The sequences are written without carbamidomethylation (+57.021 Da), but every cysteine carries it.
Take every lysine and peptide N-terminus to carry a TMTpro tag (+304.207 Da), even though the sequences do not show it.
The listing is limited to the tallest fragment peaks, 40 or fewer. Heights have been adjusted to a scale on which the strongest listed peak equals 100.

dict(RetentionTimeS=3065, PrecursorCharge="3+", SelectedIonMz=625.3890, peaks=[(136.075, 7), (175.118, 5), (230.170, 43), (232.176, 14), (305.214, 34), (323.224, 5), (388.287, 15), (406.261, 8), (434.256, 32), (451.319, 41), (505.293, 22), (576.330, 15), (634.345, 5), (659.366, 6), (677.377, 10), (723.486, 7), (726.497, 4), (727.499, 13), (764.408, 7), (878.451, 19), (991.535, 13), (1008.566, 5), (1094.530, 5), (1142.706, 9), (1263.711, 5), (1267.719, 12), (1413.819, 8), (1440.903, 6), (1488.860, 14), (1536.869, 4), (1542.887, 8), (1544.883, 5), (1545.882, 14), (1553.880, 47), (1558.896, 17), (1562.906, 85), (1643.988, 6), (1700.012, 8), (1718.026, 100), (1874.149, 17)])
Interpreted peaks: y1 at 451.319 | y8 at 1440.903 | b1 at 434.256 | b2 at 505.293 | b3 at 576.330 | b4 at 677.377 | b5 at 764.408 | b6 at 878.451 | b7 at 991.535 | b4-H2O at 659.366 | a1 at 406.261 | precursor at 1874.149 | intact tag at 305.214
Candidate: EAATSNLKK, 0.99
Modifications: only the fixed ones; Mass error: -0.1 ppm; Explained intensity: 33%; Bond coverage: 8 of 8; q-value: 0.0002; From protein: Serine/threonine-protein phosphatase 2A 65 kDa regulatory subunit A alpha isoform (Ppp2r1a, Q76MZ3); Species: Mus musculus; Precursor neutral mass: 1873.145 Da; Stretches of unproven order: none

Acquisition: Taxon: Mus musculus. Digestion: trypsin. The data come from Orbitrap Fusion Lumos.